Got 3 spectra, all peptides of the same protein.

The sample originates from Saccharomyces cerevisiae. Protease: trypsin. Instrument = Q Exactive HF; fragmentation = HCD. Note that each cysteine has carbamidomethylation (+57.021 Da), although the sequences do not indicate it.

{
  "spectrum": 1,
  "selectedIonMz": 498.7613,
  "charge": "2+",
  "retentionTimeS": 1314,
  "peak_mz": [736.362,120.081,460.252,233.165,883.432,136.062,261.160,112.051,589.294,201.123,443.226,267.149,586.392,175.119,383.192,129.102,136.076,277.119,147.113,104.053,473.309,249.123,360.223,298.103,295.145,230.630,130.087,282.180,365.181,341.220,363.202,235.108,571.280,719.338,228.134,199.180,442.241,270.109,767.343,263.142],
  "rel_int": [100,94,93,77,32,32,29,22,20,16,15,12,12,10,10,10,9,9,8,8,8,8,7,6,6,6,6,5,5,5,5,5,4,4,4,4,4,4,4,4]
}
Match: IFFEPSTR, 99%
Annotated peaks:
175.119 → y1
363.202 → y3
460.252 → y4
230.630 → y4^2
589.294 → y5
736.362 → y6
883.432 → y7
261.160 → b2
442.241 → y4-H2O
443.226 → y4-NH3
571.280 → y5-H2O
719.338 → y6-NH3
233.165 → a2
249.123 → internal FE-CO
267.149 → internal FF-CO
277.119 → internal FE
295.145 → internal FF
120.081 → imm(F)

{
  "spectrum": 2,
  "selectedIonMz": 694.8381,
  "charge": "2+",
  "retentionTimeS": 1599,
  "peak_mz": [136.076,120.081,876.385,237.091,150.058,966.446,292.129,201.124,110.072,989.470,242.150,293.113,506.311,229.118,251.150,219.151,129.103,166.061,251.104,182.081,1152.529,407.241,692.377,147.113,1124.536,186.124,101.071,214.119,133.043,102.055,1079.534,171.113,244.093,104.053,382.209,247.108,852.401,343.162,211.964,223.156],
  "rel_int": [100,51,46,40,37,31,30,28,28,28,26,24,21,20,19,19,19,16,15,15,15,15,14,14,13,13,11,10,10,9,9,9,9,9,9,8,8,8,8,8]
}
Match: HLGVVGECNIQY, 99%
Annotated peaks:
182.081 → y1
251.150 → b2
407.241 → b4
506.311 → b5
692.377 → b7
852.401 → b8
966.446 → b9
1079.534 → b10
292.129 → y2-H2O
293.113 → y2-NH3
223.156 → a2
101.071 → imm(Q)
102.055 → imm(E)
110.072 → imm(H)
133.043 → imm(C(cam))
136.076 → imm(Y)

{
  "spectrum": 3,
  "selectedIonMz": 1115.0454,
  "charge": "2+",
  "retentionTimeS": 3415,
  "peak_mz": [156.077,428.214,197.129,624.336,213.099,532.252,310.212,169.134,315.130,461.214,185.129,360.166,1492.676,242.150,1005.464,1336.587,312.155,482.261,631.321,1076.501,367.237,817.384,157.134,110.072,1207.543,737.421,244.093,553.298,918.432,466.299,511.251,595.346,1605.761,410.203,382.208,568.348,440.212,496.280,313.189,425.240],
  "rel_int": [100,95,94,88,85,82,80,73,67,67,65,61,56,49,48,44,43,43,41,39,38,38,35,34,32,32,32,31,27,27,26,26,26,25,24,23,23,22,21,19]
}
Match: LAGADPVLGVEMASTGEVATFGH, 99%
Annotated peaks:
156.077 → y1
213.099 → y2
360.166 → y3
461.214 → y4
532.252 → y5
631.321 → y6
817.384 → y8
918.432 → y9
1005.464 → y10
1076.501 → y11
1207.543 → y12
1336.587 → y13
1492.676 → y15
1605.761 → y16
185.129 → b2
242.150 → b3
313.189 → b4
428.214 → b5
624.336 → b7
737.421 → b8
410.203 → b5-H2O
157.134 → a2
169.134 → internal PV-CO
197.129 → internal PV
244.093 → internal GAD
310.212 → internal PVL
312.155 → internal DPV
315.130 → internal AGAD
367.237 → internal PVLG
425.240 → internal DPVL
466.299 → internal PVLGV
595.346 → internal PVLGVE
110.072 → imm(H)

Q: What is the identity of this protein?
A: Multifunctional protein URA2 (URA2, P07259).